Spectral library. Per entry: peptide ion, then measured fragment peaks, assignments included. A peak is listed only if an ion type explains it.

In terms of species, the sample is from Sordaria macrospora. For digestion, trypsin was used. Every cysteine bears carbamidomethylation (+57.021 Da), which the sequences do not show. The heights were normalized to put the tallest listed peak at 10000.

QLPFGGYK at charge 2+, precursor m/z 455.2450
BEGIN PEAKS
70.066: 4043 <imm P>
84.045: 540 <imm Q-NH3>
84.081: 981 <imm K-NH3>
86.097: 3770 <imm L/I>
101.071: 524 <a(1)>
120.081: 824 <imm F>
129.102: 1835 <y(1)-H2O>
130.086: 1157 <y(1)-NH3>
136.076: 1055 <imm Y>
147.113: 1754 <y(1)>
214.155: 6299 <a(2)>
217.133: 1642 <internal PF-CO>
224.139: 2427 <b(2)-H2O>
225.123: 726 <b(2)-NH3>
242.149: 771 <b(2)>
245.128: 531 <internal PF>
302.150: 523 <internal PFG>
310.174: 294 <y(2)>
334.673: 5029 <y(6)++>
359.169: 875 <internal PFGG>
367.197: 636 <y(3)>
424.218: 4028 <y(4)>
446.240: 1870 <precursor-H2O++>
522.234: 864 <internal PFGGY>
571.287: 3291 <y(5)>
582.297: 210 <b(6)-H2O>
668.340: 10000 <y(6)>
END PEAKS
Estimated confidence: very strong, 99%

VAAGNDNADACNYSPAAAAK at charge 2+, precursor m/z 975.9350
BEGIN PEAKS
143.118: 569 <a(2)>
147.113: 1384 <y(1)>
169.097: 557 <internal PA>
171.112: 1694 <b(2)>
185.092: 967 <internal SP>
218.150: 1949 <y(2)>
240.133: 999 <internal PAA>
242.150: 606 <b(3)>
289.186: 2771 <y(3)>
311.169: 965 <internal PAAA>
358.136: 1281 <internal AGND>
360.223: 1719 <y(4)>
382.208: 651 <internal PAAAA>
396.186: 626 <b(5)-NH3>
431.260: 490 <y(5)>
511.214: 974 <b(6)-NH3>
528.312: 10000 <y(6)>
615.345: 6196 <y(7)>
625.259: 795 <b(7)-NH3>
696.293: 695 <b(8)-NH3>
713.323: 914 <b(8)>
778.409: 2546 <y(8)>
811.318: 479 <b(9)-NH3>
828.345: 620 <b(9)>
882.359: 656 <b(10)-NH3>
892.450: 3899 <y(9)>
1035.446: 621 <y(10)-NH3>
1052.480: 5288 <y(10)>
1123.520: 6177 <y(11)>
1238.546: 9404 <y(12)>
1309.580: 4136 <y(13)>
1423.624: 3457 <y(14)>
1538.648: 2076 <y(15)>
1652.677: 792 <y(16)>
END PEAKS
Estimated confidence: very strong, 99%

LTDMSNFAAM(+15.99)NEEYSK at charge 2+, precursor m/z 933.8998
BEGIN PEAKS
129.101: 1863 <y(1)-H2O>
130.086: 1501 <y(1)-NH3>
136.076: 2128 <imm Y>
147.113: 2090 <y(1)>
187.144: 2402 <a(2)>
215.139: 2871 <b(2)>
219.079: 849 <internal MS>
234.145: 4216 <y(2)>
312.156: 3835 <b(3)-H2O>
330.165: 7495 <b(3)>
397.208: 4404 <y(3)>
526.254: 3418 <y(4)>
655.292: 1633 <y(5)>
752.305: 845 <y(6)-NH3>
769.334: 5894 <y(6)>
852.372: 914 <y(7)-CH4SO>
916.384: 3923 <y(7)>
923.408: 2986 <y(8)-CH4SO>
987.405: 6118 <y(8)>
994.444: 4832 <y(9)-CH4SO>
1058.447: 10000 <y(9)>
1141.509: 3113 <y(10)-CH4SO>
1205.518: 3955 <y(10)>
1255.553: 1232 <y(11)-CH4SO>
1319.547: 2070 <y(11)>
1342.581: 2357 <y(12)-CH4SO>
1406.581: 3359 <y(12)>
1537.625: 902 <y(13)>
1652.643: 1069 <y(14)>
END PEAKS
Estimated confidence: very strong, 99%